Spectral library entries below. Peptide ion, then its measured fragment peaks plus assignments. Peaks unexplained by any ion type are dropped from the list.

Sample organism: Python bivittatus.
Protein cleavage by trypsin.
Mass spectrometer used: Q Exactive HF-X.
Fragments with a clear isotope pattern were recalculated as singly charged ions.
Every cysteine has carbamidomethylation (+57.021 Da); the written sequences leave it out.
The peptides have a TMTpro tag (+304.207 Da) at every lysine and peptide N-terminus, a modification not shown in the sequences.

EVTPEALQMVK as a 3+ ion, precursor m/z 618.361
(157.13 55) [internal-AL-CO]; (185.13 50) [internal-AL]; (199.11 109) [internal-TP]; (227.10 368) [internal-PE];
(232.11 21) [internal-QM-CO]; (242.15 97) [internal-LQ]; (260.11 22) [internal-QM]; (298.14 260) [internal-PEA];
(305.21 82) [intact tag]; (313.19 20) [internal-ALQ]; (411.22 20) [internal-PEAL]; (434.26 154) [b1];
(451.32 757) [y1]; (505.33 24) [a2]; (533.33 230) [b2]; (539.28 31) [internal-PEALQ];
(550.39 564) [y2]; (606.38 26) [a3]; (616.36 252) [b3-H2O]; (634.37 999) [b3];
(681.43 357) [y3]; (713.41 73) [b4-H2O]; (731.43 36) [b4]; (791.48 106) [y4-H2O];
(792.46 113) [y4-NH3]; (809.49 116) [y4]; (832.47 52) [a5]; (842.46 27) [b5-H2O];
(860.47 510) [b5]; (903.51 47) [a6]; (913.49 40) [b6-H2O]; (931.51 696) [b6];
(1044.59 116) [b7]; (1172.65 21) [b8]; (1303.69 16) [b9]
Confidence in the match: 99%

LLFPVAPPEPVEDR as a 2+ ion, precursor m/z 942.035
(120.08 82) [immonium F]; (158.09 28) [y1-NH3]; (169.13 31) [internal-PV-CO]; (175.12 255) [y1];
(197.13 26) [internal-PV]; (227.10 26) [internal-PE]; (290.15 112) [y2]; (305.21 261) [intact tag];
(324.16 54) [internal-PPE]; (390.30 231) [a1]; (418.30 716) [b1]; (503.39 60) [a2];
(520.28 33) [internal-PPEPV]; (531.38 659) [b2]; (598.28 33) [y5-NH3]; (615.31 337) [y5];
(650.46 153) [a3]; (678.45 636) [b3]; (841.40 50) [y7]; (874.57 65) [b5];
(921.43 105) [y8-NH3]; (938.46 214) [y8]; (945.61 86) [b6]; (1009.49 166) [y9];
(1108.56 45) [y10]; (1188.60 30) [y11-NH3]; (1205.62 999) [y11]; (1335.67 30) [y12-NH3]
Confidence in the match: 99%

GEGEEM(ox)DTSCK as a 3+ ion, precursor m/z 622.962
(171.08 143) [internal-TS-H2O]; (187.07 68) [internal-EG]; (189.09 77) [internal-TS]; (199.07 107) [internal-DT-H2O];
(217.08 88) [internal-DT]; (248.07 40) [internal-SC]; (259.07 145) [internal-EM(ox)-H2O]; (263.07 215) [internal-M(ox)D];
(277.09 113) [internal-EM(ox)]; (305.21 157) [intact tag]; (362.24 142) [b1]; (451.32 950) [y1];
(463.28 44) [a2]; (491.28 433) [b2]; (530.29 60) [b3-H2O]; (548.30 306) [b3];
(593.34 51) [y2-H2O]; (611.35 948) [y2]; (649.35 192) [a4]; (659.33 54) [b4-H2O];
(677.34 906) [b4]; (680.37 50) [y3-H2O]; (698.38 804) [y3]; (778.39 173) [a5];
(788.38 161) [b5-H2O]; (799.43 159) [y4]; (806.39 999) [b5]; (889.42 91) [b6-CH4SO];
(896.45 86) [y5-H2O]; (914.46 138) [y5]; (953.42 107) [b6]; (1004.45 208) [b7-CH4SO];
(1068.45 100) [b7]; (1105.50 78) [b8-CH4SO]; (1169.50 49) [b8]
Confidence in the match: 99%